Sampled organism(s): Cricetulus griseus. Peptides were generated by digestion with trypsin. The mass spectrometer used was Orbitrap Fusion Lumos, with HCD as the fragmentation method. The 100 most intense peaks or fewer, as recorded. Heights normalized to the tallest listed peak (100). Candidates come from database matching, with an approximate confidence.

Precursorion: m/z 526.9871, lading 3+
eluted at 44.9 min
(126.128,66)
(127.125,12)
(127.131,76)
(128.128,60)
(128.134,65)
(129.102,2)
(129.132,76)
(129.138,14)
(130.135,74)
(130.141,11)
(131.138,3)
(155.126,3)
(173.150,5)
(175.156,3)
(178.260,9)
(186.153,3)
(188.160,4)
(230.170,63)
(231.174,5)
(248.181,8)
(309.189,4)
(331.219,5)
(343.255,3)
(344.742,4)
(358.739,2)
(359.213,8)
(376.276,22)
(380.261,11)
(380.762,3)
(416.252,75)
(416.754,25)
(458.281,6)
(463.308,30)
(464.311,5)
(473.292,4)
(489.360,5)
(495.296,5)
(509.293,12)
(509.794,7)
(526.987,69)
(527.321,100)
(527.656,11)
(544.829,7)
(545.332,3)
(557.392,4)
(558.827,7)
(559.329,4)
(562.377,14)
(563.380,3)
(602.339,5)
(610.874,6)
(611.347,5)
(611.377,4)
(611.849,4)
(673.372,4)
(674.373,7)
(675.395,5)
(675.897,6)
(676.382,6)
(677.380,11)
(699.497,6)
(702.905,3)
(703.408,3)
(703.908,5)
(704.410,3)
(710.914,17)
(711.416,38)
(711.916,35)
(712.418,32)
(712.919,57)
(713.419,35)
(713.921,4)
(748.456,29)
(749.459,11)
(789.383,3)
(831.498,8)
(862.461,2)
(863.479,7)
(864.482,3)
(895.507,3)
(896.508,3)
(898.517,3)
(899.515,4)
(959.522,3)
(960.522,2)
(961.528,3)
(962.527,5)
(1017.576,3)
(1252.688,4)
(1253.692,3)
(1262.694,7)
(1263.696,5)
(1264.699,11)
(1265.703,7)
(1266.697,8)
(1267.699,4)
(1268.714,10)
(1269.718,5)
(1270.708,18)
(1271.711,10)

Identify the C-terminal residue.
It is lysine (K).

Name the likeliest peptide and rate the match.
1) [TMT6plex]-EK[TMT6plex]DWVSK[TMT6plex]: 0.99

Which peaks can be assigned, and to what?
126.13 -> reporter, 127.13 -> reporter, 127.13 -> reporter, 128.13 -> reporter, 128.13 -> reporter, 129.13 -> reporter, 129.14 -> reporter, 130.14 -> reporter, 130.14 -> reporter, 131.14 -> reporter, 230.17 -> whole tag, 231.17 -> whole tag isotope, 331.22 -> a1+, 358.74 -> b2++, 359.21 -> b1+, 376.28 -> y1+, 416.25 -> b3++, 416.75 -> b3++ isotope, 463.31 -> y2+, 464.31 -> y2+ isotope, 509.29 -> b4++, 509.79 -> b4++ isotope, 526.99 -> parent+++, 527.32 -> parent+++ isotope, 527.66 -> parent+++ 2nd isotope, 558.83 -> b5++, 559.33 -> b5++ isotope, 562.38 -> y3+, 563.38 -> y3+ isotope, 602.34 -> b6++, 610.87 -> y6++, 611.38 -> y6++ isotope, 748.46 -> y4+, 749.46 -> y4+ isotope, 831.50 -> b3+, 863.48 -> y5+, 864.48 -> y5+ isotope, 1017.58 -> b4+

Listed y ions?
y1, y2, y3, y4, y5 and y6.

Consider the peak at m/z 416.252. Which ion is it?
At m/z 416.252: b3++, corresponding to the first 3 residues (EKD), charge 2+.